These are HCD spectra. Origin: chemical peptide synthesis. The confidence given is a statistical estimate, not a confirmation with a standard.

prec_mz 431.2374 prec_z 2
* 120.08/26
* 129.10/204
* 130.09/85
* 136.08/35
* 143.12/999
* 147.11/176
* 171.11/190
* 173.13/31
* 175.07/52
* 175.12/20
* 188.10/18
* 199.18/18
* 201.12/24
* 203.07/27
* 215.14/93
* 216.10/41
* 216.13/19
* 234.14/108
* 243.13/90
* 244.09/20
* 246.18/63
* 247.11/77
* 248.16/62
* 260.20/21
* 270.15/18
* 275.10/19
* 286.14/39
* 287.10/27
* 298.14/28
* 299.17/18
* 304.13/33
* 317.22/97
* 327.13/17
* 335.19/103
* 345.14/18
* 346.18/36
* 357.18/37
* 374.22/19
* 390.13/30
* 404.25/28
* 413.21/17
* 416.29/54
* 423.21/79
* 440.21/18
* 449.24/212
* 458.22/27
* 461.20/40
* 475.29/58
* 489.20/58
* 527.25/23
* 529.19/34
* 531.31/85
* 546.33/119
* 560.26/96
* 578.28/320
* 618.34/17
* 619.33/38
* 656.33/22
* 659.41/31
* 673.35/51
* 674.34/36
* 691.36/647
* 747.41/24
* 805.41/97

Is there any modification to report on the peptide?
Modifications to report: none.

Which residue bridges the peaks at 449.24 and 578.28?
A residue mass of 129.04, that of glutamate (E), matches the observed gap of 129.04.

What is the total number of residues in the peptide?
Number of residues: 8.

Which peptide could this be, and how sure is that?
GILENTSK
Estimated confidence: secure, 99%

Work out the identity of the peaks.
143.12 a2, 691.36 y6, 578.28 y5, 449.24 y4, 129.10 y1-H2O, 171.11 b2, 147.11 y1, 234.14 y2, 335.19 y3, 560.26 y5-H2O, 215.14 internal-LE-CO, 243.13 internal-LE, 130.09 y1-NH3, 673.35 y6-H2O, 216.10 internal-NT, 357.18 internal-LEN, 346.18 y6²⁺, 674.34 y6-NH3, 458.22 internal-LENT, 244.09 internal-EN, 216.13 y2-H2O, 188.10 internal-NT-CO, 345.14 internal-ENT, 327.13 internal-ENT-H2O

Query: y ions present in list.
y1, y2, y3, y4, y5 and y6.